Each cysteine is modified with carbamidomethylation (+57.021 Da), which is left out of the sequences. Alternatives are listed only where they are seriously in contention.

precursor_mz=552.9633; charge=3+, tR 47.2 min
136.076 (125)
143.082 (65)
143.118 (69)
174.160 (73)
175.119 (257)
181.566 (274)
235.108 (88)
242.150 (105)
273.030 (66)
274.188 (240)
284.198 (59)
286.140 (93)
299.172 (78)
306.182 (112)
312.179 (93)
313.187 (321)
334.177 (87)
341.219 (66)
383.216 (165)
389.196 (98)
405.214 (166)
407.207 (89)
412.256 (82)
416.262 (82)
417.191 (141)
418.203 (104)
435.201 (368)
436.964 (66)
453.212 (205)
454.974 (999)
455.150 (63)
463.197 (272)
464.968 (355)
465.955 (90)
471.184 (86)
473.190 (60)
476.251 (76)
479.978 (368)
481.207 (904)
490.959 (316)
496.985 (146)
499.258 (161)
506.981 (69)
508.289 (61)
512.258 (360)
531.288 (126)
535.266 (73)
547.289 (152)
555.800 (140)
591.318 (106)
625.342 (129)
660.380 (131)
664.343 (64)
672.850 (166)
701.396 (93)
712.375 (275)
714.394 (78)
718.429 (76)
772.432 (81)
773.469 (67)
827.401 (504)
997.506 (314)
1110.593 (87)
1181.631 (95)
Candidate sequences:
1. AAK(+42.01)YAIK(+42.01)DSIEAHR, probability 90%
Chemical formula: C73H117N21O23; Calculated monoisotopic mass: 1655.8631 Da; Mass error: +3.0 ppm; Backbone bonds with an ion: 12 of 13; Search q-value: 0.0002; Precursor neutral mass: 1655.868 Da
Annotated peaks: 136.076 (imm. Y) | 143.082 (b2) | 143.118 (imm. K(ac)) | 175.119 (y1) | 312.179 (y2) | 313.187 (b3) | 383.216 (y3) | 405.214 (internal AK(+42.01)Y) | 476.251 (b4) | 499.258 (y8 2+) | 512.258 (y4) | 547.289 (b5) | 555.800 (y9 2+) | 591.318 (y10 2+) | 625.342 (y5) | 664.343 (b12-H2O 2+) | 672.850 (y11 2+) | 712.375 (y6) | 827.401 (y7) | 997.506 (y8) | 1110.593 (y9) | 1181.631 (y10)

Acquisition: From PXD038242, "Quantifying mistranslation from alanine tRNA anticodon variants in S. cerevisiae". Organism of origin: Saccharomyces cerevisiae. The protease used was trypsin. Fragmentation by HCD; spectra measured on Orbitrap Eclipse.